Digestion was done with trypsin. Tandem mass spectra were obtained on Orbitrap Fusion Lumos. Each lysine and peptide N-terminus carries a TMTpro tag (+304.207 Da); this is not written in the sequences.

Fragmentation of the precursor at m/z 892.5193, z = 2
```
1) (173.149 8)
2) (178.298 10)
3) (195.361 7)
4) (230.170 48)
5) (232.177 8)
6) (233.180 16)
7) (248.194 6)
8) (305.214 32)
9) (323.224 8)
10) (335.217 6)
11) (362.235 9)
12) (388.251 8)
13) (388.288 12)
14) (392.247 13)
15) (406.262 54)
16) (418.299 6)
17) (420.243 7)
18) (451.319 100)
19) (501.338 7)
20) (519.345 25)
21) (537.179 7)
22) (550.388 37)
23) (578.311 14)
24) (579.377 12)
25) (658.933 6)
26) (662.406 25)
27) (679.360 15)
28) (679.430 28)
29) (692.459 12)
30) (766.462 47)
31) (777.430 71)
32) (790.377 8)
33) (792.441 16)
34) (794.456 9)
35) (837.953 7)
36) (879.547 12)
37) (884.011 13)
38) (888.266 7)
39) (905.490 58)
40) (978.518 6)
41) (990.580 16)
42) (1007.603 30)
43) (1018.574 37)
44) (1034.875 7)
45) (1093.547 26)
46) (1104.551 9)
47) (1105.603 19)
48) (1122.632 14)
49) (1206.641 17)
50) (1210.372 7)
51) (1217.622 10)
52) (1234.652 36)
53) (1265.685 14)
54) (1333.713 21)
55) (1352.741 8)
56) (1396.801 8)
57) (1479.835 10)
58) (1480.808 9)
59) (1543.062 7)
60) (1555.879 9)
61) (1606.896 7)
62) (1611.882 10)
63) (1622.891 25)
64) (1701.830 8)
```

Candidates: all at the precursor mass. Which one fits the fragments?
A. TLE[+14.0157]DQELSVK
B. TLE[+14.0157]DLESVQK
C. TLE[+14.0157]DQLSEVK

C, i.e. TLE[+14.0157]DQLSEVK.

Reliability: fairly confident
Explained peaks:
y1	451.319
y2	550.388
y3	679.430
y4	766.462
y5	879.547
y6	1007.603
y7	1122.632
y8	1265.685
b1	406.262
b2	519.345
b3	662.406
b4	777.430
b5	905.490
b6	1018.574
b7	1105.603
b8	1234.652
b9	1333.713
y6-NH3	990.580
b2-H2O	501.338
b8-NH3	1217.622
parent-NH3^2	884.011
tag ion	305.214